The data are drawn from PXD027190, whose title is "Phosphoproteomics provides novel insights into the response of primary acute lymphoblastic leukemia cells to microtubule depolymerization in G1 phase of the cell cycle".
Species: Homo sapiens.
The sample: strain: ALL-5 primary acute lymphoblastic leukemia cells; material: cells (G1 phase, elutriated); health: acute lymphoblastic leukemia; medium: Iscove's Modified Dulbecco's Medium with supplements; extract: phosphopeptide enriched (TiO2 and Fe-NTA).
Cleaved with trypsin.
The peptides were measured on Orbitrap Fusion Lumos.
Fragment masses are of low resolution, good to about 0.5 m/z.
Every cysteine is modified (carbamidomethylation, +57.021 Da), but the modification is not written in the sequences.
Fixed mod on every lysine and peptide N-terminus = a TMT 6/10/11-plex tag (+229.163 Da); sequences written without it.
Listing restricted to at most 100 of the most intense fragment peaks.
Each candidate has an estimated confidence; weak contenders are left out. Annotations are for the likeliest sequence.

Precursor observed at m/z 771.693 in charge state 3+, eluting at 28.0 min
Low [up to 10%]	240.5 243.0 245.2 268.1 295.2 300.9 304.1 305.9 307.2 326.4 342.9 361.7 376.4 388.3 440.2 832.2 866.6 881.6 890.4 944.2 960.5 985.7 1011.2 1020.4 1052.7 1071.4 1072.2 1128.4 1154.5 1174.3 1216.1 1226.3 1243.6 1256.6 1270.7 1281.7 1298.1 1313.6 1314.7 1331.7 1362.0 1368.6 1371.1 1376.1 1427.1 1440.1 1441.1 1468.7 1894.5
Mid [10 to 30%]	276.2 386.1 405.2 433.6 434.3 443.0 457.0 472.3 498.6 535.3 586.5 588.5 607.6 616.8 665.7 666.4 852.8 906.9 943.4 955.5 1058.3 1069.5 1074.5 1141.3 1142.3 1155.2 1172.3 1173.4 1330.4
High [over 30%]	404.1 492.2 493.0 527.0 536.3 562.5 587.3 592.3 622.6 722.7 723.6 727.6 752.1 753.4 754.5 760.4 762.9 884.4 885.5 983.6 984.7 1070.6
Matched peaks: y_4(2+) at 268.1 | y_2 at 276.2 | y_3-18 or b_5(2+) at 386.1 | y_3 at 404.1 | y_3 M+1 at 405.2 | b_6(2+) at 443.0 | b_2 at 472.3 | y_4 at 535.3 | b_9-18(2+) at 562.5 | y_10(2+) at 586.5 | b_3 at 587.3 | b_3 M+1 at 588.5 | y_5 at 592.3 | y_12-98(2+) at 616.8 | y_11(2+) at 622.6 | y_12(2+) at 665.7 | b_4-18 or y_13-98(2+) at 666.4 | b_5-18 at 753.4 | b_12-18(2+) at 760.4 | y_14-18(2+) at 762.9 | b_6 at 884.4 | b_15(2+) at 890.4 | b_16-98(2+) at 906.9 | y_8 at 943.4 | y_8 M+1 at 944.2 | b_16(2+) or a_7 at 955.5 | y_9-98 at 960.5 | b_7 at 983.6 | b_7 M+1 at 984.7 | y_9 at 1058.3 | b_8 at 1070.6 | b_8 M+1 at 1071.4 | y_10-98 at 1074.5 | y_10-18 at 1154.5 | y_10 at 1172.3 | y_10 M+1 at 1173.4 | y_11 at 1243.6 | y_12-17 at 1313.6 | y_12-17 M+1 at 1314.7 | y_12 at 1330.4 | y_13-98 at 1331.7
Top candidate: ELDPSLVSANDS[Phospho]PSGMQTR (good, 90%); ELDPSLVSANDSPS[Phospho]GMQTR (speculative, 5%)
The doubt is over which residue is modified.
Explained intensity: 55%; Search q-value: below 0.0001; Protein's organism: Homo sapiens; Measured neutral mass: 2312.057 Da; Order not fixed by the main ion series: E1-L2, P4-L6, S12-S14, T18-R19